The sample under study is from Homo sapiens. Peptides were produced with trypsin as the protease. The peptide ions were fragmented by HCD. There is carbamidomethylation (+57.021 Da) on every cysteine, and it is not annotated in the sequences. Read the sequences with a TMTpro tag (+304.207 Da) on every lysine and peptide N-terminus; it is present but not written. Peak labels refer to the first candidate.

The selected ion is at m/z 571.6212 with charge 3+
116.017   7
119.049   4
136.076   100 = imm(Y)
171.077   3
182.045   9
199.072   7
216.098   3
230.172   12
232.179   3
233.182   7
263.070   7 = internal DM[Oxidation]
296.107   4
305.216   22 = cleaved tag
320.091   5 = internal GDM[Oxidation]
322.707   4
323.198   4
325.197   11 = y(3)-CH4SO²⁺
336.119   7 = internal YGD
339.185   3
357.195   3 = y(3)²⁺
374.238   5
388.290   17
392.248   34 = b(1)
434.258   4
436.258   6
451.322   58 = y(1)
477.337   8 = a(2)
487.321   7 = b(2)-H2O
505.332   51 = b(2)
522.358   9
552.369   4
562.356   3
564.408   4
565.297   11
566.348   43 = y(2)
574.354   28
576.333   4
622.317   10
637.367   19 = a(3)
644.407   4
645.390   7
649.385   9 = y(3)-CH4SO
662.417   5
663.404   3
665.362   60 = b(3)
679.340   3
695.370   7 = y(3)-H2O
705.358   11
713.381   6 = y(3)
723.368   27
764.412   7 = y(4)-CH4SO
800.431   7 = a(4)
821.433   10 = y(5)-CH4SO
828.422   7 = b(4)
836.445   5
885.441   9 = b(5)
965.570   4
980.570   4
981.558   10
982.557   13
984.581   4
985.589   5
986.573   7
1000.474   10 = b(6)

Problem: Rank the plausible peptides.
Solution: SLCYGDM[Oxidation]DK
Reliability: confident
Alternative assignments: n/a

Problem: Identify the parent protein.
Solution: Copine-3 (CPNE3, O75131), residues 200 to 208.

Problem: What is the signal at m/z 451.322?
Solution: The signal at m/z 451.322 is annotated y(1): the last residue (K), charge 1+.

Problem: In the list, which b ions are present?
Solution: b1, b2, b3, b4, b5 and b6.